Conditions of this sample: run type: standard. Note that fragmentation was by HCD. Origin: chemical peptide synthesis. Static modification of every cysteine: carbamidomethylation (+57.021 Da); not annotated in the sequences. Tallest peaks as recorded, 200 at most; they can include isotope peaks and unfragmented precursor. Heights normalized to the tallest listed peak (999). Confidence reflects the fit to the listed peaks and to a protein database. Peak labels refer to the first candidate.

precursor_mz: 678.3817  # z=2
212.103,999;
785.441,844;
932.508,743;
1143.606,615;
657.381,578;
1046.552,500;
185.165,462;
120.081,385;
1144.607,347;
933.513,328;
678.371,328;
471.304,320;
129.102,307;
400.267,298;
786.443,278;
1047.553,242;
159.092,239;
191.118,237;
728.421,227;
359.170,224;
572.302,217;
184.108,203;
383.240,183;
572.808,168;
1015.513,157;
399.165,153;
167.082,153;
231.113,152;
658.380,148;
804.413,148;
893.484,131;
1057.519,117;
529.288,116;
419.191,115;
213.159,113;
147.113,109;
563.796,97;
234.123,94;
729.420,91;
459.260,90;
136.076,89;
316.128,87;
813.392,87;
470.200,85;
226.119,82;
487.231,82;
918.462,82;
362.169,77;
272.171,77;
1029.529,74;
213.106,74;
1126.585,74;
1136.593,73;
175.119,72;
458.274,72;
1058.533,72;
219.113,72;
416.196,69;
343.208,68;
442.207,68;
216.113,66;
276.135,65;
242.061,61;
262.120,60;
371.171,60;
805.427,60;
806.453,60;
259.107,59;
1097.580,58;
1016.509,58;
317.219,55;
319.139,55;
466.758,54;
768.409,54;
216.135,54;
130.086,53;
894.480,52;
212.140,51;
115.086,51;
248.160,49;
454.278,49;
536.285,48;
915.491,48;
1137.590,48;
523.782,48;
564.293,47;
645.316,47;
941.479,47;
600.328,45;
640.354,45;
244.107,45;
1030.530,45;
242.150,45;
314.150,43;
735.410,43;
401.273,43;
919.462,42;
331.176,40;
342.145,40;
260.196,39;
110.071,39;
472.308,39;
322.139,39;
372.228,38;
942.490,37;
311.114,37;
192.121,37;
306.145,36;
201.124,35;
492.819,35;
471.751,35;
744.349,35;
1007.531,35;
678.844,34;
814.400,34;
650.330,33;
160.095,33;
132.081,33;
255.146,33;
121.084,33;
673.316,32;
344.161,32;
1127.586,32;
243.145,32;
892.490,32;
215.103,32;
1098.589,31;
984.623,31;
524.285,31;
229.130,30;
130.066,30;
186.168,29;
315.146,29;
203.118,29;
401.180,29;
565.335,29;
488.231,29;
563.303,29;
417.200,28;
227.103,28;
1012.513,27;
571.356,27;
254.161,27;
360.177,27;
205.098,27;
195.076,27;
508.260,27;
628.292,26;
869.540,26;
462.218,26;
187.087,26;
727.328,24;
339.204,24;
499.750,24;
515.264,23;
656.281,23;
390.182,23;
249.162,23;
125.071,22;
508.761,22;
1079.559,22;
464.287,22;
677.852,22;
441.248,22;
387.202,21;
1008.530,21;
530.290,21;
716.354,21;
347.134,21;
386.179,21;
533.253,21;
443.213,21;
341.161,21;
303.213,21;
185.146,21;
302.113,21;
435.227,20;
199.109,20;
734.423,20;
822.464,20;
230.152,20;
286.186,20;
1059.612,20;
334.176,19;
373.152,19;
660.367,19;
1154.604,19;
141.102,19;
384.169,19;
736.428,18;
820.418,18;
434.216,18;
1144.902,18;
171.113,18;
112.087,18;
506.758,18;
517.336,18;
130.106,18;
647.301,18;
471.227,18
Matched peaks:
immonium R-NH3	112.087
immonium F	120.081
immonium F isotope	121.084
y1-H2O	129.102
y1-NH3	130.086
y1-H2O isotope	130.106
y1	147.113
immonium W	159.092
immonium W isotope	160.095
int PN-CO	184.108
a2	185.165
a2 isotope	186.168
int FG	205.098
int PN	212.103
int PN isotope	213.106
b2	213.159
int NF-CO	234.123
int PR	254.161
int NF	262.120
int FGA	276.135
y2-NH3	286.186
y2	303.213
int GAW	315.146
int NFG	319.139
int PNF	359.170
int PNF isotope	360.177
y3-NH3	383.240
y3	400.267
y3 isotope	401.273
int PNFG	416.196
int PNFG isotope	417.200
y4-NH3	454.278
y8++	466.758
y4	471.304
y4 isotope	472.308
int PNFGA	487.231
int PNFGA isotope	488.231
y9-NH3++	515.264
y9++	523.782
y9++ isotope	524.285
y10-NH3++	563.796
y10-NH3++ isotope	564.293
y10++	572.302
y10++ isotope	572.808
y5-NH3	640.354
y5	657.381
y5 isotope	658.380
y6	728.421
y6 isotope	729.420
y7-NH3	768.409
y7	785.441
y7 isotope	786.443
y8-NH3	915.491
y8	932.508
y8 isotope	933.513
y9-NH3	1029.529
y9-NH3 isotope	1030.530
y9	1046.552
y9 isotope	1047.553
y10-NH3	1126.585
y10-NH3 isotope	1127.586
y10	1143.606
y10 isotope	1144.607
Interpretation: LVPNFGAWAPRK (prob. 99%)
Modified residues: none
Molecular formula: C65H98N18O14
Calculated monoisotopic mass: 1354.7510 Da
Neutral mass: 1354.749 Da